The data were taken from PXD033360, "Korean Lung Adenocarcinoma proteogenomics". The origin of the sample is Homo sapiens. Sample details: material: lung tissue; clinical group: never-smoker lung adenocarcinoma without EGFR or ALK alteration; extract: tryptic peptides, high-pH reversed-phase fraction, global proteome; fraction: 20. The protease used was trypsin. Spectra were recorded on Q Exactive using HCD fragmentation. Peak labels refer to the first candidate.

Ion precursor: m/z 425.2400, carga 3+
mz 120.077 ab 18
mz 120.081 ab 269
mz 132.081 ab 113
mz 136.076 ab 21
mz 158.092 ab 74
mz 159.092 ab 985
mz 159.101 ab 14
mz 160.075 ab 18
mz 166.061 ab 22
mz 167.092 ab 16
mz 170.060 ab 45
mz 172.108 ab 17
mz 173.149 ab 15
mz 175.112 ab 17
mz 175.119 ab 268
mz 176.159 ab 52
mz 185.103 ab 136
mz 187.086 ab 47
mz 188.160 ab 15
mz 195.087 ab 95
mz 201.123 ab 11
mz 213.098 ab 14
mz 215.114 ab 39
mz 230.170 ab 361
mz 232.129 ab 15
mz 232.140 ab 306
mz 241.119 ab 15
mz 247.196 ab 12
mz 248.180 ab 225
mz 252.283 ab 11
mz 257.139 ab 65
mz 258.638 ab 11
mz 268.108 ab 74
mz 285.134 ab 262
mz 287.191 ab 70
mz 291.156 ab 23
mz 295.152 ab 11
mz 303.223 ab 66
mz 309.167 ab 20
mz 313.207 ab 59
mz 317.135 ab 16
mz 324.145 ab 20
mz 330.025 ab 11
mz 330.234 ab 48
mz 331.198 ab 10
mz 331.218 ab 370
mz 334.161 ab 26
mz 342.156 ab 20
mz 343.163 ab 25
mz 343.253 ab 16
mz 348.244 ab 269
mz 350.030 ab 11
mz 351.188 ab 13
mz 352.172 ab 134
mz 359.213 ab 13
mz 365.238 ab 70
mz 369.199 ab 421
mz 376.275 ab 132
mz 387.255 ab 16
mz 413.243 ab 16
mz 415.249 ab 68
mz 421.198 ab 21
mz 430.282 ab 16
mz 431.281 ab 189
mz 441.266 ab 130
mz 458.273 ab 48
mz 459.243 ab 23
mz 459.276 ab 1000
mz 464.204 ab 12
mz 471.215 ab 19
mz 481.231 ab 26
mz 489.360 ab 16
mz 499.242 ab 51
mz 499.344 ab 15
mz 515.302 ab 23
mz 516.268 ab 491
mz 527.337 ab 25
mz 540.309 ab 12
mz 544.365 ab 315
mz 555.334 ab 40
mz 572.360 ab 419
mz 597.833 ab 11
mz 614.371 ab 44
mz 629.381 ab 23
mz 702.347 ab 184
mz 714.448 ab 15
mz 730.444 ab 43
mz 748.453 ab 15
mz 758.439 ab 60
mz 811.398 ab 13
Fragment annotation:
y1	175.119
y2	232.140
y3	369.199
y3(2+)	185.103
y4	516.268
y4(2+)	258.638
y5	702.347
b1	331.218
b2	459.276
b3	572.360
b4	758.439
y1-NH3	158.092
y2-NH3	215.114
y3-H2O	351.188
y3-NH3	352.172
y4-NH3	499.242
y5-NH3(2+)	343.163
b2-H2O	441.266
b3-NH3	555.334
a1	303.223
a2	431.281
a3	544.365
a4	730.444
int(HG-CO)	167.092
int(HG)	195.087
int(FH-CO)	257.139
int(FH)	285.134
int(FHG)	342.156
int(WFH)	471.215
imm. F	120.081
imm. W	159.092
tag ion	230.170
Likeliest peptide: [+229.1629]-TQLWFHGR, 99%
Mods: a TMT 6/10/11-plex tag on the N-terminus; Monoisotopic mass: 1272.6930 Da; Precursor mass error: +4.0 ppm; Explained intensity: 77%; Backbone bonds with an ion: 7 of 7; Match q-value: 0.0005; Organism: Homo sapiens; Observed mass: 1272.698 Da; Residues the ladder does not order: none